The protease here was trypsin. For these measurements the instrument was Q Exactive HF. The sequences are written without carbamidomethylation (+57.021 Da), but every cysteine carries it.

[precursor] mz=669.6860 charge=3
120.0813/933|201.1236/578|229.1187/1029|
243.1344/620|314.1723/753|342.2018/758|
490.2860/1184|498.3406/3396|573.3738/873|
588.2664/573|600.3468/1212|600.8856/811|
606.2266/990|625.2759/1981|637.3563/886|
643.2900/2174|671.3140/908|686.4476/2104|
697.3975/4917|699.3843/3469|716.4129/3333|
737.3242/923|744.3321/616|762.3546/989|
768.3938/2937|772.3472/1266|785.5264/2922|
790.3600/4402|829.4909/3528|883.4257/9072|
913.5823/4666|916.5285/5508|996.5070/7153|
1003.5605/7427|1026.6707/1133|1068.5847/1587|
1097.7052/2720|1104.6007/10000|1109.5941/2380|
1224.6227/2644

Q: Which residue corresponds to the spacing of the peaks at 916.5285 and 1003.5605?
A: The spacing of 87.0320 matches serine (S), whose residue mass is 87.0320.

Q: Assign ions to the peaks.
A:
498.3406	y4
716.4129	y5
829.4909	y6
916.5285	y7
1003.5605	y8
1104.6007	y9
643.2900	b6
790.3600	b7
699.3843	y5-NH3
600.3468	y10-H2O 2+
625.2759	b6-H2O
772.3472	b7-H2O
201.1236	internal SL
120.0813	immonium F

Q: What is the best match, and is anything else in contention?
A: HM[+15.9949]SVATFITSSLW[+31.9898]PLLR
Assignment confidence: good
Other possibilities: none

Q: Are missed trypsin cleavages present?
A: No site was missed.

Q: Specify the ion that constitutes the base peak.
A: The signal at m/z 1104.6007 is annotated y9: the last 9 residues (TSSLWPLLR), charge 1+.

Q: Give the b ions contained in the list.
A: b6 and b7.

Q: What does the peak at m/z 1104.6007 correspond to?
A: The signal at m/z 1104.6007 is annotated y9: the last 9 residues (TSSLWPLLR), charge 1+.